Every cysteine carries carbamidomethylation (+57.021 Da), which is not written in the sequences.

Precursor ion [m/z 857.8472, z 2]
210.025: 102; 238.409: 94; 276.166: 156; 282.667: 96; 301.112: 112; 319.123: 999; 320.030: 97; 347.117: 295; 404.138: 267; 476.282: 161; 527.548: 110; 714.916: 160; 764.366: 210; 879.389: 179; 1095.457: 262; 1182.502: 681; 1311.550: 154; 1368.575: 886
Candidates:
#1 CWGESSEDCQSLTR | 99%
PTMs: only the fixed ones
Chemical formula: C67H103N21O28S2
Calculated monoisotopic mass: 1713.6723 Da
Matched intensity: 85%
Bond coverage: 8 of 13
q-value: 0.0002
Source protein: Receptor tyrosine-protein kinase erbB-2 (ERBB2, P04626)
Organism: Homo sapiens
Residues whose order the peaks leave open: C1-W2, S6-E7, C9-Q10, S11-L12, T13-R14
Fragment assignments: a2 319.123, y12 1368.575, y10 1182.502, b2 347.117, b3 404.138, y9 1095.457, y6 764.366, y7 879.389, y4 476.282, y2 276.166, y11 1311.550

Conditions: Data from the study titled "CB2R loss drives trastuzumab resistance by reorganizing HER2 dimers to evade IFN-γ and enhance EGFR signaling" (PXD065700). Sample organism: Homo sapiens. The digest was prepared with trypsin. The peptide ions were fragmented by HCD; the mass spectrometer was Q Exactive.